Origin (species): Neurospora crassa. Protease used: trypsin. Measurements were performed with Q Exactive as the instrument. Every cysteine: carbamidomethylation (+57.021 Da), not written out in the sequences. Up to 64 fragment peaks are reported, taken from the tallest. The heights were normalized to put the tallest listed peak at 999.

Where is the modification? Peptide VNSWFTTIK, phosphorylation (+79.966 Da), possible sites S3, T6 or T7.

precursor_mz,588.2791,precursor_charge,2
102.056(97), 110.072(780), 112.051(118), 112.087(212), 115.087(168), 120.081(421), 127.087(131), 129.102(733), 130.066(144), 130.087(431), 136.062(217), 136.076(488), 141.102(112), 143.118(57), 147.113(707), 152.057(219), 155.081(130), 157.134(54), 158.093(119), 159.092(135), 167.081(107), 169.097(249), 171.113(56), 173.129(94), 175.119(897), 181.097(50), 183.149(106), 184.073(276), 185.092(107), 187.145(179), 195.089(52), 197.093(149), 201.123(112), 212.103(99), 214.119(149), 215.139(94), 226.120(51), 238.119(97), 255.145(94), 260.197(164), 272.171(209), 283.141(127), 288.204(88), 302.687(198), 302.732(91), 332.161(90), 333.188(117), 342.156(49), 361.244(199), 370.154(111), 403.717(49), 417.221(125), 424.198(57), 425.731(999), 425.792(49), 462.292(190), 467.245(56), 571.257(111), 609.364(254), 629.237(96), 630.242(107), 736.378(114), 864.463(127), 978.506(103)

S3, not T6, is consistent with y(4)+ at 462.292 and y(5)+ at 609.364. Modification at S3 explains y(3)+ at 361.244, y(4)+ at 462.292 and y(5)+ at 609.364; modification at T7 does not. The site turns out to be S3: VNS[+79.9663]WFTTIK.

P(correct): 0.99
Identified fragments:
120.081 Imm-F
129.102 y(1)-H2O+
130.087 y(1)-NH3+
147.113 y(1)+
159.092 Imm-W
197.093 b(2)-NH3+
214.119 b(2)+
260.197 y(2)+
283.141 b(3)-H3PO4+
361.244 y(3)+
462.292 y(4)+
609.364 y(5)+
864.463 y(7)-H3PO4+
978.506 y(8)-H3PO4+